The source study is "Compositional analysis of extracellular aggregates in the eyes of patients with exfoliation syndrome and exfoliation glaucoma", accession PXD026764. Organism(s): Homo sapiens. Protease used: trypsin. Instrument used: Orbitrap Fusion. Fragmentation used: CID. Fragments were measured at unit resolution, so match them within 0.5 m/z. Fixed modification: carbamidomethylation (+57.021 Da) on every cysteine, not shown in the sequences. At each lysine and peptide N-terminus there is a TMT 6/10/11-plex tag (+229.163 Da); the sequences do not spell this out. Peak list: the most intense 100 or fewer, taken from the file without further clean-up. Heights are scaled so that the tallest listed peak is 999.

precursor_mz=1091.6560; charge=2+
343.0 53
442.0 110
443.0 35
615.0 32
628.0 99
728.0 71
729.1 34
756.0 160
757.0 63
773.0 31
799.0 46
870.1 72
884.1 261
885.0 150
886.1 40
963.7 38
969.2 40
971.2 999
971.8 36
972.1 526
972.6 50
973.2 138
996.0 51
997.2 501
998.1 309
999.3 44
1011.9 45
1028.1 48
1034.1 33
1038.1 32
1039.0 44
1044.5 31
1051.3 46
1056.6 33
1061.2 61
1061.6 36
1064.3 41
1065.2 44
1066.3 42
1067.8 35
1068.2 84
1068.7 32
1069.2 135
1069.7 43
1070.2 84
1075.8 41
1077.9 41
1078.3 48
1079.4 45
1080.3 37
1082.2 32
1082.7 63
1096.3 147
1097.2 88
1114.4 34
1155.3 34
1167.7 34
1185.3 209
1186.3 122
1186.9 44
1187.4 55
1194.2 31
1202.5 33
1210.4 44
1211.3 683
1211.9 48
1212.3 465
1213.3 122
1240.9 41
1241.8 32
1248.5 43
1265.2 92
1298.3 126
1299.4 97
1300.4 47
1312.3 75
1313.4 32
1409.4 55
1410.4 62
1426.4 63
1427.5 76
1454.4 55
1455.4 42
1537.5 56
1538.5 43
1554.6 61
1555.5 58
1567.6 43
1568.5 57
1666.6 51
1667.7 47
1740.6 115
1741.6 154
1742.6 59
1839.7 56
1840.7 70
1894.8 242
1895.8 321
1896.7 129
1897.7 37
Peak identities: 343.0 b_1 | 442.0 b_2 | 443.0 b_2 M+1 | 615.0 y_5 | 628.0 b_3 | 756.0 b_4 | 757.0 b_4 M+1 | 799.0 y_7 | 870.1 y_8 | 884.1 b_5 | 885.0 b_5 M+1 | 969.2 a_6 | 971.2 y_9 | 997.2 b_6 | 998.1 b_6 M+1 | 1068.2 y_10-H2O or a_7 | 1069.2 y_10-NH3 | 1078.3 b_7-H2O | 1082.2 prec-H2O++ | 1096.3 b_7 | 1097.2 b_7 M+1 | 1185.3 y_11 | 1186.3 y_11 M+1 | 1194.2 b_8-NH3 | 1211.3 b_8 | 1298.3 y_12 | 1299.4 y_12 M+1 | 1312.3 b_9 | 1313.4 b_9 M+1 | 1409.4 y_13-NH3 | 1454.4 b_11 | 1455.4 b_11 M+1 | 1537.5 y_14-NH3 | 1538.5 y_14-NH3 M+1 | 1554.6 y_14 | 1555.5 y_14 M+1 | 1567.6 b_12 | 1666.6 b_13 | 1667.7 b_13 M+1 | 1740.6 y_15 | 1741.6 y_15 M+1 | 1839.7 y_16 | 1840.7 y_16 M+1 | 1894.8 b_15 | 1895.8 b_15 M+1
What it could be:
1. LVWQQLVDTAALVIDLR [90%]
Precursor mass error: +11.5 ppm | Intensity explained: 63% | Bonds covered: 14 of 16 | Species: Homo sapiens | Neutral mass: 2181.297 Da | Residues whose order the peaks leave open: I14-D15, L16-R17